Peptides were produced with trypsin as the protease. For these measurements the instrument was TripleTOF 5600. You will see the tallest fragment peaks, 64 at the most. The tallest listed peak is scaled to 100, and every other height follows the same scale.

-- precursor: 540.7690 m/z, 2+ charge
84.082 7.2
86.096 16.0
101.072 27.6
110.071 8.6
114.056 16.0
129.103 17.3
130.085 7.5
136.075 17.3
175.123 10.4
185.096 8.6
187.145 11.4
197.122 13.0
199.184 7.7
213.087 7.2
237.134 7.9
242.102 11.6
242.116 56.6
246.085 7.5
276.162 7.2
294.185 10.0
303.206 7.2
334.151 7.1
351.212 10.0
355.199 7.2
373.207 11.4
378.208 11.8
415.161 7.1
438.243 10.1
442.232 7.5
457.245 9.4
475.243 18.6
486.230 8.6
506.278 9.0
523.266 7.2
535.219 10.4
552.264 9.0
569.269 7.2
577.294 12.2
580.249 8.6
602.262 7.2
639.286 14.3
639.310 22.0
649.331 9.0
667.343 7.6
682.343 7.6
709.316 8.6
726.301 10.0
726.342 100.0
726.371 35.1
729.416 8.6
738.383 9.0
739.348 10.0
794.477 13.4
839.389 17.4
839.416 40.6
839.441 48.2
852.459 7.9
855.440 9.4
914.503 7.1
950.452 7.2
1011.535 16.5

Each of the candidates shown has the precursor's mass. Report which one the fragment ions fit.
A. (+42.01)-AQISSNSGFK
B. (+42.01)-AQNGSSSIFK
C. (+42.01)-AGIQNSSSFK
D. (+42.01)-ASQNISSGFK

(+42.01)-AQISSNSGFK (A). Matched b and y fragment ions: 8 for A, 4 for B, 2 for C and 2 for D.

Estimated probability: 99%
Peak labels: K-NH3 immonium 84.082, L/I immonium 86.096, Q immonium 101.072, b1 114.056, y1-H2O 129.103, y1-NH3 130.085, b2 242.116, y2 294.185, y3 351.212, b3 355.199, y4 438.243, b4 442.232, y9-H2O 2+ 475.243, y6 639.310, y7-NH3 709.316, y7 726.342, y8 839.416, y9-NH3 950.452